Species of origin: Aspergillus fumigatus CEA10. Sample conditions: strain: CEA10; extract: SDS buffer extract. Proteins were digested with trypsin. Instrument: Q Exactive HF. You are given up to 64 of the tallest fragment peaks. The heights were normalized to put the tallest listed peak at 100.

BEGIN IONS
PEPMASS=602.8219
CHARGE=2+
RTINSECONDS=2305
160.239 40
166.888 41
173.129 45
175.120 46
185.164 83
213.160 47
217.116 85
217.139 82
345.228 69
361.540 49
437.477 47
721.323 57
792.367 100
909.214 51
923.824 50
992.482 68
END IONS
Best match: IVTVATC(cam)DGIR
How sure: 0.99
Other contenders: n/a
Mods: carbamidomethylation on C7; Molecular formula: C50H89N15O17S; Calculated monoisotopic mass: 1203.6282 Da; Share of listed intensity explained: 49%; Backbone bonds with an ion: 5 of 10; From protein: Plasma membrane ATPase (KXV57_006029, A0A8H4IC35); Location: 538-548; Protein's organism: Aspergillus fumigatus; Neutral mass: 1203.629 Da; Residues the ladder does not order: I1-V2, T3-V4, T6-D8, G9-I10
Ion assignments: {"y1": 175.120, "a2": 185.164, "b2": 213.160, "y3": 345.228, "y6": 721.323, "y7": 792.367, "y9": 992.482}